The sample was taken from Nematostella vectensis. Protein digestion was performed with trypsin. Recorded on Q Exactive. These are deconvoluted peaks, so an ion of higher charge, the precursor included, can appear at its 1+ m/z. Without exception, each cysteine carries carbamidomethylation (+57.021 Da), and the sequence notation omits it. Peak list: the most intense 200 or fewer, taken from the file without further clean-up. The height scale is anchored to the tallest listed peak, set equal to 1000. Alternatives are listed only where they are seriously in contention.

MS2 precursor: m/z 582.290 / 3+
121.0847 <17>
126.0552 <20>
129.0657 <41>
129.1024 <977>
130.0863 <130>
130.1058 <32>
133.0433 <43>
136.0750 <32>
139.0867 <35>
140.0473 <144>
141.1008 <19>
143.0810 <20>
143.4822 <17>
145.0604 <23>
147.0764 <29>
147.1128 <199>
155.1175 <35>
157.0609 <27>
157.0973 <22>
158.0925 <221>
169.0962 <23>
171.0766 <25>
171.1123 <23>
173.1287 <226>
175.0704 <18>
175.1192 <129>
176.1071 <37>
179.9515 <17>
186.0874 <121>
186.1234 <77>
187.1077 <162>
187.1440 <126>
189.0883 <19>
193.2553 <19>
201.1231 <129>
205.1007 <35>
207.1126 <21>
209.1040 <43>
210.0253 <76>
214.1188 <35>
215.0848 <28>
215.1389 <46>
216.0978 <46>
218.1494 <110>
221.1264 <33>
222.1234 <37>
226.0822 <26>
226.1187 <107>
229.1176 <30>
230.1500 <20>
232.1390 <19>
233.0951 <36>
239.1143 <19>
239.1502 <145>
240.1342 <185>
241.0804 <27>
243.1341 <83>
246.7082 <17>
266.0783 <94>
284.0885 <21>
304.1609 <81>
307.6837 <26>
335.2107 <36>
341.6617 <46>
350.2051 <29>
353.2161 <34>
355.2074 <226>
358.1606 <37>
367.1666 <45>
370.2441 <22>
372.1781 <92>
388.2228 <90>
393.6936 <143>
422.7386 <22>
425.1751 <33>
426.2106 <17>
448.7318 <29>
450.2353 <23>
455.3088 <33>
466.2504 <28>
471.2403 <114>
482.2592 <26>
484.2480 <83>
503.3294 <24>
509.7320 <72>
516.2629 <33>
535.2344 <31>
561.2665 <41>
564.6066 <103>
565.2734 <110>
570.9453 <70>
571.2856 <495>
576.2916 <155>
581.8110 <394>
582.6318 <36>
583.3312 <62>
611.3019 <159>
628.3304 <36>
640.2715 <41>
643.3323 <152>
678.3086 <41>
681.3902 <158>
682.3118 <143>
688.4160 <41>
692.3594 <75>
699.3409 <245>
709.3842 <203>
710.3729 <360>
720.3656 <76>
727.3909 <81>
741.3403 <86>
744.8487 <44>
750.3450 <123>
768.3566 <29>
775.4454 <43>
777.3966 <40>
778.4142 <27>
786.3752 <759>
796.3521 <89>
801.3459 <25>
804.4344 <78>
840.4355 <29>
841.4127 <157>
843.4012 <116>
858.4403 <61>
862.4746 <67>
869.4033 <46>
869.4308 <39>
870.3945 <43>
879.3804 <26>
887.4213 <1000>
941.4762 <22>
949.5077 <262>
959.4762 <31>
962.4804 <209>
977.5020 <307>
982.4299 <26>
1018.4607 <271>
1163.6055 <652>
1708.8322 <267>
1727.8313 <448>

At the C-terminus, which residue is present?
Lysine, K.

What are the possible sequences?
QKLEEVMTSQSEHAK
Assignment confidence: 0.99

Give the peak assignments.
887.4213 is y8+ | 129.1024 is y1-H2O+ | 786.3752 is y7+ | 571.2856 is y5+ | 710.3729 is b6-NH3+ | 1018.4607 is y9+ | 699.3409 is y6+ | 355.2074 is y3+ | 709.3842 is b6-H2O+ | 147.1128 is y1+ | 240.1342 is b2-NH3+ | 611.3019 is b5-NH3+ | 841.4127 is b7-NH3+ | 576.2916 is p-H2O+++ | 239.1502 is b2-H2O+ | 682.3118 is y6-NH3+ | 393.6936 is y7++ | 130.0863 is y1-NH3+ | 201.1231 is y2-NH3+ | 471.2403 is b8-H2O++ | 218.1494 is y2+ | 372.1781 is internal LEE | 243.1341 is internal LE | 484.2480 is y4+ | 727.3909 is b6+ | 509.7320 is y9++ | 858.4403 is b7+ | 216.0978 is internal SQ | 341.6617 is y6-NH3++ | 869.4033 is y8-H2O+ | 215.1389 is internal LE-CO | 744.8487 is y13++ | 870.3945 is y8-NH3+ | 209.1040 is internal HA | 358.1606 is internal EEV | 628.3304 is b5+ | 233.0951 is internal MT | 205.1007 is internal MT-CO | 353.2161 is b3-NH3+ | 425.1751 is internal SEHA | 130.1058 is y1-H2O+ 13C | 959.4762 is b8+ | 229.1176 is internal EV | 768.3566 is y7-H2O+ | 840.4355 is b7-H2O+ | 215.0848 is internal MT-H2O | 482.2592 is b4-NH3+ | 171.0766 is internal TS-H2O | 370.2441 is b3+ | 941.4762 is b8-H2O+ | 189.0883 is internal TS

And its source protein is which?
Calcium-transporting ATPase (NEMVEDRAFT_v1g166010, A7S3H9), residues 18 to 32.

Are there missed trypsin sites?
1, C-terminal to K2.

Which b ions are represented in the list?
b3, b5, b6, b7 and b8.